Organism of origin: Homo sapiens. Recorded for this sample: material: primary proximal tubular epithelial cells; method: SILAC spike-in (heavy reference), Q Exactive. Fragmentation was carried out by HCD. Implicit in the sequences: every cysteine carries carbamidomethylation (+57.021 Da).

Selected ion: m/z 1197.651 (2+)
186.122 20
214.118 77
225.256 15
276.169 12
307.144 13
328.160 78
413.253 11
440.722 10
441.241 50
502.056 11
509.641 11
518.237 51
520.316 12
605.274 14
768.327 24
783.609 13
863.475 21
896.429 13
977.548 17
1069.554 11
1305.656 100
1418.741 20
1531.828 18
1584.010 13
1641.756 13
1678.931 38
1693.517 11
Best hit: NVNIFKFIIPNVVKYSPNCK
Confidence in the match: 99%
Modified residues: only the fixed ones
Calculated mass: 2393.2930 Da
Intensity explained: 75%
Source protein: L-lactate dehydrogenase A chain (LDHA, P00338)
Identified fragments: 186.122 a2; 214.118 b2; 276.169 int(FK); 307.144 y2; 328.160 b3; 413.253 a4; 441.241 b4; 518.237 y4; 605.274 y5; 768.327 y6; 863.475 b7; 896.429 y7; 1305.656 y11; 1418.741 y12; 1531.828 y13